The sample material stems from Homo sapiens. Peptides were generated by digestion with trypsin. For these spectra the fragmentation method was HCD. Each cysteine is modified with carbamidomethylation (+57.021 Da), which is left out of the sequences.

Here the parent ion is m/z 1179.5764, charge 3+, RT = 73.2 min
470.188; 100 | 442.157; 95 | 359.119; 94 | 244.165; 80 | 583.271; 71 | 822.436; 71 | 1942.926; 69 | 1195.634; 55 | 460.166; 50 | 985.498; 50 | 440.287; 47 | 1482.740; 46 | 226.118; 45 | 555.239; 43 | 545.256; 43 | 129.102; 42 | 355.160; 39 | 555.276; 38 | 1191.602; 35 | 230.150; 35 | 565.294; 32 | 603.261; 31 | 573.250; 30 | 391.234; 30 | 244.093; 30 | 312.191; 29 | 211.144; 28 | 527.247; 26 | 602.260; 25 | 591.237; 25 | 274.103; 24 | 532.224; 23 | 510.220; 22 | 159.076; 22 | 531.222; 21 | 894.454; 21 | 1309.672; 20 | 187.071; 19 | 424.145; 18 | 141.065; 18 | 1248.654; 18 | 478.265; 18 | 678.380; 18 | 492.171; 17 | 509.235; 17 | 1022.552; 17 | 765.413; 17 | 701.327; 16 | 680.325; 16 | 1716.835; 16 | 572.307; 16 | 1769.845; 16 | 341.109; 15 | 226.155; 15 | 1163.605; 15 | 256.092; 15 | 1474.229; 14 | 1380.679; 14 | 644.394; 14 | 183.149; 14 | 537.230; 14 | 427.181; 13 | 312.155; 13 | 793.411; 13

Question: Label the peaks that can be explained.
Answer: y2 (244.17), y3 (391.23), y4 (478.27), y5 (565.29), y6 (678.38), y7 (765.41), y8 (822.44), y9 (985.50), y11 (1195.63), y12 (1309.67), y15 (1716.84), y17 (1942.93), y21^2 (1191.60), y26^2 (1482.74), b2 (187.07), b3 (244.09), b4 (359.12), b5 (460.17), b6 (573.25), y1-H2O (129.10), y2-H2O (226.16), y26-NH3^2 (1474.23), b4-H2O (341.11), b5-H2O (442.16), b6-H2O (555.24), a2 (159.08), a6 (545.26), int LP-CO (183.15), int LP (211.14), int PQ (226.12), int TK (230.15), int GDT-H2O (256.09), int GDT (274.10), int TLP (312.19), int PQE (355.16), int PLTK (440.29), int PQED (470.19), int PQEDL (583.27), int PQEDLP (680.33)

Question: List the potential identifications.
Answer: N(deam)AGDTLPQEDLPLTKPEMFENPLYGSLSSFPK [secure]